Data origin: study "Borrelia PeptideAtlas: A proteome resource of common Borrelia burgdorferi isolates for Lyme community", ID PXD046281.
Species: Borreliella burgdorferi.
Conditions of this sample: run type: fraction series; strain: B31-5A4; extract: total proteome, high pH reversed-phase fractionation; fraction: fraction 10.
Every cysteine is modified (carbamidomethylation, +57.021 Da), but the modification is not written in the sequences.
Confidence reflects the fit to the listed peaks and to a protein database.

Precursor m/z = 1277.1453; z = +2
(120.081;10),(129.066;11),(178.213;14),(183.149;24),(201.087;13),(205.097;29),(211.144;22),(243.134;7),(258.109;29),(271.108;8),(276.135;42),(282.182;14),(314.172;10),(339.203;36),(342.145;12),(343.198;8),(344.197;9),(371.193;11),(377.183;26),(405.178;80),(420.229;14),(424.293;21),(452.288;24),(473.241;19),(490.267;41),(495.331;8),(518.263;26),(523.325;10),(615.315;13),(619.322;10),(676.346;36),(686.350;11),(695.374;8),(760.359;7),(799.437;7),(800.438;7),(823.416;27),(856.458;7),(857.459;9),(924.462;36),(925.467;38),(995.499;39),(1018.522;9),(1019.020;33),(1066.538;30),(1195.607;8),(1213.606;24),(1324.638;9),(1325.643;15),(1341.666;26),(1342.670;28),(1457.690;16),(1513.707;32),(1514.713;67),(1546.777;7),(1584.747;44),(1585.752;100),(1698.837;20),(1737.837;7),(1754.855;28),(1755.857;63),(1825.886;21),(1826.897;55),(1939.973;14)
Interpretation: FGAEIPIAGIAGDQFAATFGQACLK
Posterior probability: 99%
Alternatives: none close
Chemical formula: C116H177N29O34S
Theoretical neutral mass: 2552.2733 Da
Share of listed intensity explained: 65%
Neutral mass: 2552.276 Da
Order not fixed by the main ion series: F1-G2, G12-D13, Q21-A22, C23-K25
Peaks accounted for: [(420.229, "y3"), (619.322, "y5"), (676.346, "y6"), (823.416, "y7"), (924.462, "y8"), (995.499, "y9"), (1066.538, "y10"), (1213.606, "y11"), (1341.666, "y12"), (1513.707, "y14"), (1584.747, "y15"), (1754.855, "y17"), (1825.886, "y18"), (1018.522, "y20²⁺"), (205.097, "b2"), (276.135, "b3"), (405.178, "b4"), (518.263, "b5"), (615.315, "b6"), (799.437, "b8"), (856.458, "b9"), (1324.638, "y12-NH3"), (1737.837, "y17-NH3"), (377.183, "a4"), (490.267, "a5"), (129.066, "GA internal"), (183.149, "IP-CO internal"), (201.087, "AE internal"), (211.144, "IP internal"), (243.134, "EI internal"), (258.109, "GAE internal"), (282.182, "PIA internal"), (314.172, "AEI internal"), (339.203, "PIAG internal"), (371.193, "GAEI internal"), (452.288, "PIAGI internal"), (523.325, "PIAGIA internal"), (120.081, "imm F"), (925.467, "y8+i"), (1325.643, "y12-NH3+i"), (1342.670, "y12+i")]